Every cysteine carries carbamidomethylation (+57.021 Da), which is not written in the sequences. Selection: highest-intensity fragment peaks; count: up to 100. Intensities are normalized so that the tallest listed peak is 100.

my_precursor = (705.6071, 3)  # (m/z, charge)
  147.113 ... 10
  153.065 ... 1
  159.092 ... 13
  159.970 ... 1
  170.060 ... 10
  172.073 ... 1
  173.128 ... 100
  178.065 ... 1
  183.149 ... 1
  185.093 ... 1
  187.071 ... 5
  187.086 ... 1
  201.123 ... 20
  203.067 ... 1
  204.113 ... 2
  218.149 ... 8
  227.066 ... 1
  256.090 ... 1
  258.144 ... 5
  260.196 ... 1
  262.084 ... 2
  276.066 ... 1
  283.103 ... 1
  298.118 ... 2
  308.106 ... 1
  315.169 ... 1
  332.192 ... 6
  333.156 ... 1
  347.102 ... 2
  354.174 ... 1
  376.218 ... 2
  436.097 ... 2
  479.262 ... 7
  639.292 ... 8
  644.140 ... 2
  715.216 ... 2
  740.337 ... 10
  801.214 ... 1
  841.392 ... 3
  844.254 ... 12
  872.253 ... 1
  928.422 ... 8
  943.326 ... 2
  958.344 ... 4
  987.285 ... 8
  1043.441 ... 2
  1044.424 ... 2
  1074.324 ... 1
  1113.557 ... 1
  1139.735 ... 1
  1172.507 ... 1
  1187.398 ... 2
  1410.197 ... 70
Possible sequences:
  SLGECCDVEDSTTCFNAK + a sodium ion in place of a proton (+21.982 Da) (site open) - 90%
Observed mass: 2113.799 Da
Assignments: 147.113 is y1, 218.149 is y2, 332.192 is y3, 479.262 is y4, 639.292 is y5, 740.337 is y6, 841.392 is y7, 928.422 is y8, 1043.441 is y9, 201.123 is b2, 258.144 is b3, 844.254 is b7, 943.326 is b8, 1187.398 is b10, 315.169 is y3-NH3, 173.128 is a2, 203.067 is internal DS, 262.084 is internal TC, 276.066 is internal CD, 308.106 is internal CF, 333.156 is internal FNA, 436.097 is internal CCD

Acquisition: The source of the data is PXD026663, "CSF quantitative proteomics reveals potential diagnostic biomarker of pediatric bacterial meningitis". The sample analysed here came from Homo sapiens. Experimental condition: material: cerebrospinal fluid. Proteins were digested with trypsin. Instrument | Q Exactive. Charge deconvolution was applied to those fragments whose charge was readable.